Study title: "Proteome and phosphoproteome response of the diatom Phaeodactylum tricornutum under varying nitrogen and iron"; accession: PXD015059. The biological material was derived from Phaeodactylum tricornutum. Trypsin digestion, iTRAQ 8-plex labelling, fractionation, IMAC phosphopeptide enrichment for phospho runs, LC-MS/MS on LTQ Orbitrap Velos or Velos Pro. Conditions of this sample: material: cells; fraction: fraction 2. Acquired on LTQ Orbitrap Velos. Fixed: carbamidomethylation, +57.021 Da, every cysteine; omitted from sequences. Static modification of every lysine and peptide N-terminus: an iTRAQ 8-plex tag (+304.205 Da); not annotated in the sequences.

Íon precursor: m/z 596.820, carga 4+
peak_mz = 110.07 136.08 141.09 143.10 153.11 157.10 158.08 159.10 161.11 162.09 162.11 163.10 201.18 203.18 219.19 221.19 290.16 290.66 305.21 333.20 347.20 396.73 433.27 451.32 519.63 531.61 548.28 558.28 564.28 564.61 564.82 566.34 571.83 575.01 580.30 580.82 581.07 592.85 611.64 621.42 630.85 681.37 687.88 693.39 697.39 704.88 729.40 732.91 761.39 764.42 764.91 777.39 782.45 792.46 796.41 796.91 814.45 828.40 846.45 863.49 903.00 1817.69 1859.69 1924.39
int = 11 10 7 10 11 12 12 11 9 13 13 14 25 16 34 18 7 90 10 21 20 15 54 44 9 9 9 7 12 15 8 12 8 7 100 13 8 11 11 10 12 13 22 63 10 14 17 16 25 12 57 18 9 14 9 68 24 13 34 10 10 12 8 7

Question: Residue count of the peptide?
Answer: The peptide is 12 residues long.

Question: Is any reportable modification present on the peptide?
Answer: Modified: yes (oxidation on M2, oxidation on M6 and oxidation on M9).

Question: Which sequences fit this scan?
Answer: {"QM(+15.99)IVAM(+15.99)NKM(+15.99)DDK": 0.99}

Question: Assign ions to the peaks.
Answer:
b2 580.30
y8++ 796.91
b3 693.39
y8-CH4SO++ 764.91
b1 433.27
y1 451.32
y9++ 846.45
y7++ 761.39
y9-CH4SO++ 814.45
y6++ 687.88
y7-CH4SO++ 729.40
b4 792.46
precursor-CH4SO++++ 580.82
y3 681.37
y4 828.40
y5++ 630.85
y2 566.34
y4-CH4SO 764.42
whole tag 305.21
b5 863.49
y10++ 903.00
y8+++ 531.61
precursor-CH4SO++++ isotope 581.07

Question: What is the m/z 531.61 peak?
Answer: The ion y8+++ gives the peak at m/z 531.61; it corresponds to the last 8 residues (AMNKMDDK), charge 3+.

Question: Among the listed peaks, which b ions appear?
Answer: b1, b2, b3, b4 and b5.